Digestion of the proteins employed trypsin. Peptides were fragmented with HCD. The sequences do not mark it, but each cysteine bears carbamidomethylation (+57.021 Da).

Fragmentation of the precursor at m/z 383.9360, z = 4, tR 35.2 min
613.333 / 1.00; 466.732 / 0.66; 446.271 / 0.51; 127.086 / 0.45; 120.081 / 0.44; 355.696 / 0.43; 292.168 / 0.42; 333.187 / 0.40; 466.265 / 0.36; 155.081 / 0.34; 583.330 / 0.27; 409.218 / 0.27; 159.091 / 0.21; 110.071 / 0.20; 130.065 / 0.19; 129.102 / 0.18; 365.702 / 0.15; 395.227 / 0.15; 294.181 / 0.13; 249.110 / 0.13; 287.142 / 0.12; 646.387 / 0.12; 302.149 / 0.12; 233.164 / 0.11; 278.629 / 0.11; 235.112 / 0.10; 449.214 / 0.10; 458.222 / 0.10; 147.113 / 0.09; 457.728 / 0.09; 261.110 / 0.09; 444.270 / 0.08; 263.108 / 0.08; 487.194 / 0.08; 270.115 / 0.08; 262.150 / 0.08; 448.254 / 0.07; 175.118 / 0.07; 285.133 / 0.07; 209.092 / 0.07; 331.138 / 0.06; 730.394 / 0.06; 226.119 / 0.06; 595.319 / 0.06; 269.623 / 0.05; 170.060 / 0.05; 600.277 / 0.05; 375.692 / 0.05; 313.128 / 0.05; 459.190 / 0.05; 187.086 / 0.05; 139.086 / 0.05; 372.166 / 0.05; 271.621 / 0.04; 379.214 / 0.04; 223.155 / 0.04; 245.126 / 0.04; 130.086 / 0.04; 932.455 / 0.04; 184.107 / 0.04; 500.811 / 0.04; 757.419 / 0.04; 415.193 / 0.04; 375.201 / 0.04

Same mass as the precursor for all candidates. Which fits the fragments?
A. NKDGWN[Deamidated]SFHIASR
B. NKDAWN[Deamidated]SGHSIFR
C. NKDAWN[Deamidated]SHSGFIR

A, namely NKDGWN[Deamidated]SFHIASR. Matched fragment ions of the b and y series: 12 for A, 1 for B and 1 for C.

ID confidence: 0.99
Marked peaks: 466.732 is y8^2, 446.271 is y4, 120.081 is imm F, 292.168 is y5^2, 333.187 is y3, 583.330 is y5, 409.218 is y7^2, 159.091 is imm W, 110.071 is imm H, 365.702 is y6^2, 458.222 is y8-17^2, 457.728 is y8-18^2, 487.194 is int(N[Deamidated]SFH), 262.150 is y2, 175.118 is y1, 285.133 is int(FH), 730.394 is y6, 226.119 is b2-17, 372.166 is int(SFH), 245.126 is y2-17, 932.455 is y8, 415.193 is b4